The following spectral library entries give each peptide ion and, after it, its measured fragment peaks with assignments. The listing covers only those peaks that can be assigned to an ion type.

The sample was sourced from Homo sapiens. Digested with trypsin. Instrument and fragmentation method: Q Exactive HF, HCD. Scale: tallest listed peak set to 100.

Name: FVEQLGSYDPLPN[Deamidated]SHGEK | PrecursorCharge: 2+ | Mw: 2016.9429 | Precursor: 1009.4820
769.350|100 "y7"
979.486|74 "y9"
557.269|42 "y5"
1094.522|35 "y10"
219.150|31 "a2"
1401.633|27 "y13"
247.144|26 "b2"
240.098|21 "internal EQ-H2O"
504.247|20 "b4"
258.109|18 "internal EQ"
120.081|17 "F immonium"
751.339|17 "y7-H2O"
672.296|14 "y6"
470.236|13 "y4"
110.072|13 "H immonium"
376.188|12 "b3"
333.177|10 "y3"
617.332|9 "b5"
1514.717|8 "y14"
961.475|8 "y9-H2O"
357.177|8 "internal VEQ"
1344.612|7 "y12"
1257.577|7 "y11"
623.241|6 "internal PN[Deamidated]SHGE"
Assignment confidence: 99%